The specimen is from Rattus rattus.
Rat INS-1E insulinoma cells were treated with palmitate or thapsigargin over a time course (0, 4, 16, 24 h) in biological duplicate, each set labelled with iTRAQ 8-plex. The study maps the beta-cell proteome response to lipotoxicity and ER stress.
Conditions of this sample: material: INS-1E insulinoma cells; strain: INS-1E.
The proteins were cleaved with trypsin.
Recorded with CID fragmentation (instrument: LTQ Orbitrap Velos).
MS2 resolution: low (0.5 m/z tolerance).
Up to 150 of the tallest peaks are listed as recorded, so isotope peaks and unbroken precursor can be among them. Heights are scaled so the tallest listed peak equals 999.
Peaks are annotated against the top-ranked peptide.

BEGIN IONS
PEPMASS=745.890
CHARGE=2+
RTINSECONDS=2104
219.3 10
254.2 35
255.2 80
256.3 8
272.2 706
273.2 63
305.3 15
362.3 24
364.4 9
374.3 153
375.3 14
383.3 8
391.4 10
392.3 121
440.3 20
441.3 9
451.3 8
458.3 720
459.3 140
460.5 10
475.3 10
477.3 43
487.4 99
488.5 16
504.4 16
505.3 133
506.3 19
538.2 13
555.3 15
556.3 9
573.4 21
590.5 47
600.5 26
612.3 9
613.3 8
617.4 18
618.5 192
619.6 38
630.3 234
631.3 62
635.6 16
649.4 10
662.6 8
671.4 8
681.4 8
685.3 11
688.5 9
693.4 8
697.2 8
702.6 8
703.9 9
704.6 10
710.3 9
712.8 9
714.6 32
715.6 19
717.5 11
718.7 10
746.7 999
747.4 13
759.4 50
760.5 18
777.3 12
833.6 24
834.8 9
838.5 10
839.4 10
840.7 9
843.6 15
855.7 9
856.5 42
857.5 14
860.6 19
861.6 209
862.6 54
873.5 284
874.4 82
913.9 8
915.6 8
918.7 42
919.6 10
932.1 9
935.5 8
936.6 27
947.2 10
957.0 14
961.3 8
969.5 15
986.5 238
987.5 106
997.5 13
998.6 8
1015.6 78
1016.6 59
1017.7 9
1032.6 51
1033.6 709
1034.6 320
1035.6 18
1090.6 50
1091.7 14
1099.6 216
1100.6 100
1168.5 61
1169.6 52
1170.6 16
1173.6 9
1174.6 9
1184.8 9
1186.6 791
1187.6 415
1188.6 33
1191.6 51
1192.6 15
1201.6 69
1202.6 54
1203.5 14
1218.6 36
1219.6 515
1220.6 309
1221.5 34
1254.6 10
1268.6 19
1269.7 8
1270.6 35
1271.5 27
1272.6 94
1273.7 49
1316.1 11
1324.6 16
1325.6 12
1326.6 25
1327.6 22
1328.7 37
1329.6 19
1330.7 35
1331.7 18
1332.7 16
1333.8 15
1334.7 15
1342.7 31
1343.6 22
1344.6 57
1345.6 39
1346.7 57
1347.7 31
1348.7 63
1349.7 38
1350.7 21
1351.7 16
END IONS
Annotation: {"272.2": "y2", "458.3": "y4", "573.4": "y5", "630.3": "y6", "759.4": "y7", "873.5": "y8", "986.5": "y9", "1099.6": "y10", "392.3": "b1", "505.3": "b2", "618.5": "b3", "861.6": "b5", "918.7": "b6", "1033.6": "b7", "1090.6": "b8", "1219.6": "b9", "254.2": "y2-H2O", "255.2": "y2-NH3", "440.3": "y4-H2O", "856.5": "y8-NH3", "487.4": "b2-H2O", "600.5": "b3-H2O", "714.6": "b4-H2O", "1015.6": "b7-H2O", "1201.6": "b9-H2O", "477.3": "a2", "590.5": "a3", "459.3": "y4 iso1", "488.5": "b2-H2O iso1", "506.3": "b2 iso1", "619.6": "b3 iso1", "631.3": "y6 iso1", "760.5": "y7 iso1", "857.5": "y8-NH3 iso1", "862.6": "b5 iso1", "874.4": "y8 iso1", "919.6": "b6 iso1", "987.5": "y9 iso1", "1034.6": "b7 iso1", "1091.7": "b8 iso1", "1100.6": "y10 iso1", "1220.6": "b9 iso1"}
Ranking:
  (+304.21)-SLLNEGDGEPR, 99%
Chemical formula: C55[13C]7H103N18[15N]O23 | Bonds covered: 9 of 10 | Precursor neutral mass: 1489.765 Da | Order taken from the database: P10-R11